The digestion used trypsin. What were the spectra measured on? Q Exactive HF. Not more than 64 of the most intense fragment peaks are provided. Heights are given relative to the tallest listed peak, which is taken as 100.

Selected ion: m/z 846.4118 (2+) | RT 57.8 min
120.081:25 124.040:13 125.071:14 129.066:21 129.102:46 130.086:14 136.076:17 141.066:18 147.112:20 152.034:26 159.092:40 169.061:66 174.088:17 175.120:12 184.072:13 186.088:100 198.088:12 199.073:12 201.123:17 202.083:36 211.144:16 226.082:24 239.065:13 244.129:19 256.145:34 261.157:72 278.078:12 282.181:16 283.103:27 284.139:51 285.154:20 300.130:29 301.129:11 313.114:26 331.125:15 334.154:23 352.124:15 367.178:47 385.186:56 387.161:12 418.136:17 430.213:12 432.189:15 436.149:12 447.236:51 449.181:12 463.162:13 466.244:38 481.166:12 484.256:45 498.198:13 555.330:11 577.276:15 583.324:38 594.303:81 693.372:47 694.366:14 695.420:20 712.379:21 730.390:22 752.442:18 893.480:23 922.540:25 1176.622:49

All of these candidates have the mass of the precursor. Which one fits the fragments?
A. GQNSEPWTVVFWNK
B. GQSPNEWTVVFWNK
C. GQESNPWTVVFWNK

Answer: A
b and y ions matched to peaks: 10 for A, 7 for B and 8 for C.

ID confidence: 0.99
Peak identities:
- 120.08: imm F
- 129.10: y1-H2O
- 130.09: y1-NH3
- 147.11: y1
- 159.09: imm W
- 169.06: b2-NH3
- 174.09: NS-CO internal
- 184.07: NS-H2O internal
- 186.09: b2
- 201.12: TV internal
- 202.08: NS internal
- 244.13: y2-NH3
- 256.15: PW-CO internal
- 261.16: y2
- 283.10: b3-NH3
- 284.14: PW internal
- 300.13: b3
- 301.13: WN internal
- 313.11: NSE-H2O internal
- 331.13: NSE internal
- 334.15: FW internal
- 367.18: PWT-H2O internal
- 385.19: PWT internal
- 387.16: b4
- 430.21: y3-NH3
- 447.24: y3
- 484.26: PWTV internal
- 498.20: b5-H2O
- 577.28: y4-NH3
- 583.32: PWTVV internal
- 594.30: y4
- 693.37: y5
- 730.39: PWTVVF internal
- 893.48: y7
- 1176.62: y9